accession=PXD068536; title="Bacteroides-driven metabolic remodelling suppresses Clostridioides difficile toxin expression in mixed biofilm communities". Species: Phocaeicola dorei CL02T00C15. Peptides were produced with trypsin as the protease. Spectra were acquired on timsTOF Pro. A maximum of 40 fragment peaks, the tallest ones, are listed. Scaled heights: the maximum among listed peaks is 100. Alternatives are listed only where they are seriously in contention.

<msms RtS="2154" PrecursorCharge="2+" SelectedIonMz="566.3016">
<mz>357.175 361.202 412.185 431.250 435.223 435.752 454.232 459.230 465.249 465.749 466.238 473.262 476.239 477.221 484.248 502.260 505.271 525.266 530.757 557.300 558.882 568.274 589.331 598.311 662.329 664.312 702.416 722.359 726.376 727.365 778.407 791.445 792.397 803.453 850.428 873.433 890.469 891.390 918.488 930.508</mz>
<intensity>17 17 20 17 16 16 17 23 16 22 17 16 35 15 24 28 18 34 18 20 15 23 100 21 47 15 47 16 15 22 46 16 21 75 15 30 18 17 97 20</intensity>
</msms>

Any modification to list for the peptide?
No, there is none to report.

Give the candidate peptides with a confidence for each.
NVDTIIETAR
How sure: very high, 99%

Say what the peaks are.
mz,ion
412.185,b4-H2O+
476.239,y4+
525.266,b5-H2O+
557.300,parent-H2O++
589.331,y5+
702.416,y6+
803.453,y7+
918.488,y8+

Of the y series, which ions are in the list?
y4, y5, y6, y7 and y8.

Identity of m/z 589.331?
The peak at m/z 589.331 belongs to y5+, i.e. the last 5 residues (IETAR), charge 1+.

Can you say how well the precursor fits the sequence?
We calculate m/z 566.3039, so the error is -4.0 ppm.

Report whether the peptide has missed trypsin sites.
No site was missed.